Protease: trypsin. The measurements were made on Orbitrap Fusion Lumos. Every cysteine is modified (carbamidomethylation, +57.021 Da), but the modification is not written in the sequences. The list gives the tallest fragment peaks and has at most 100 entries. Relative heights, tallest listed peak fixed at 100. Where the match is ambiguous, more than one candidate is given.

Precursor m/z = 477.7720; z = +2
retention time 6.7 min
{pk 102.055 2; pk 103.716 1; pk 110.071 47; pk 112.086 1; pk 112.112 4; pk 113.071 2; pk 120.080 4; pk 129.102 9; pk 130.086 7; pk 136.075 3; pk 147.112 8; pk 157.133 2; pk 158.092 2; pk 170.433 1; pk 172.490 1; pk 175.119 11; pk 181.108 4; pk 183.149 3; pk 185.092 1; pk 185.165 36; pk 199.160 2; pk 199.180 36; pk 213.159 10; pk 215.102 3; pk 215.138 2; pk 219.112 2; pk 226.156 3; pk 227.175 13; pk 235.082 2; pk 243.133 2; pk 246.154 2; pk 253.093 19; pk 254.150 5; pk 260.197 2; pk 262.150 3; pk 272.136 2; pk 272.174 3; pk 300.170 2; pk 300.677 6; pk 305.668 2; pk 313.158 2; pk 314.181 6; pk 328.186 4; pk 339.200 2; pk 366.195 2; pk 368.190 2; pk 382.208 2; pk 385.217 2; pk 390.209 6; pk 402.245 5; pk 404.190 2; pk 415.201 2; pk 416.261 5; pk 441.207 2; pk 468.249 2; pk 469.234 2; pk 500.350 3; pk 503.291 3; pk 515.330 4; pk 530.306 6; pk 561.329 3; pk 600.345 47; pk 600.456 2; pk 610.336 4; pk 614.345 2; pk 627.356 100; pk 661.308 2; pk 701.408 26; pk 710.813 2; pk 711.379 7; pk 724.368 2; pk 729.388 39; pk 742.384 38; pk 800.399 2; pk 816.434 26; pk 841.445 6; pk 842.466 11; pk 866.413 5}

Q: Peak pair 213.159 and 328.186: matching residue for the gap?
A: Observed difference: 115.027. Matching residue: aspartate (D). Residue mass: 115.027.

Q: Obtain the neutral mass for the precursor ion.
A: From (m/z − 1.00728) × 2 we get 953.529 Da.

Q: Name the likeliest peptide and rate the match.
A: IVDPNGLAR
Assignment confidence: high, 99%

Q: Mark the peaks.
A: 175.119 -> y1, 246.154 -> y2, 416.261 -> y4, 530.306 -> y5, 627.356 -> y6, 314.181 -> y6++, 742.384 -> y7, 841.445 -> y8, 213.159 -> b2, 328.186 -> b3, 158.092 -> y1-NH3, 610.336 -> y6-NH3, 305.668 -> y6-NH3++, 724.368 -> y7-H2O, 185.165 -> a2, 382.208 -> internal-PNGL, 112.086 -> immonium R-NH3